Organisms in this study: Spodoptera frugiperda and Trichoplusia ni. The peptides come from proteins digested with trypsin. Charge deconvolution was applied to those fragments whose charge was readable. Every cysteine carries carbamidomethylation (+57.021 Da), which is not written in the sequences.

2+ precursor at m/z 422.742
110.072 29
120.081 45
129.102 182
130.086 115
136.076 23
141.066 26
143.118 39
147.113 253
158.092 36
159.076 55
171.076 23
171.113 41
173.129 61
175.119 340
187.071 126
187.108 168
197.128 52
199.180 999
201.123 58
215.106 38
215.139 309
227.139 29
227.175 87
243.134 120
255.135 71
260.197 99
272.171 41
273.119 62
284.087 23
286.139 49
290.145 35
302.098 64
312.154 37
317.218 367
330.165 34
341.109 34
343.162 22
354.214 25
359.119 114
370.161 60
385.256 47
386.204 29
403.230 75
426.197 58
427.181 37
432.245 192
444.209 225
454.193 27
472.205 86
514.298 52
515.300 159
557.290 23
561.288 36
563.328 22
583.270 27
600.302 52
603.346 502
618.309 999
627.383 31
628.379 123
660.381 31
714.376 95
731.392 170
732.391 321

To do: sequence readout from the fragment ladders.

Given a precursor m/z of 422.742 and a charge of 2+, the neutral mass equals 843.469 Da.

y series, reading in from the C-terminus, initial value water plus a proton (19.018):
y1 147.113: +128.095 = K
y2 260.197: +113.084 = L/I
y3 317.218: +57.021 = G
y4 432.245: +115.027 = D
y5 561.288: +129.043 = E
y6 618.309: +57.021 = G
y7 731.392: +113.083 = L/I
Gap between the last y ion and the whole peptide (MH+): 113.08 = L/I

Peptide: LIGEDGLK | calculated mass: 843.470 Da. Telling L from I takes more than these masses.

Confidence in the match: firm, 99%
Peak assignments: {"a2+": 199.180, "y6+": 618.309, "y3+": 317.218, "y1+": 147.113, "y4+": 432.245, "y1-H2O+": 129.102, "y7+": 731.392, "internal-GE": 187.071, "y1-NH3+": 130.086, "internal-GEDG": 359.119, "y2+": 260.197, "b2+": 227.175, "internal-GED": 302.098, "internal-GE-CO": 159.076, "y6-H2O+": 600.302, "internal-DGL": 286.139, "internal-IG": 171.113, "internal-IG-CO": 143.118, "y5+": 561.288, "internal-GED-H2O": 284.087}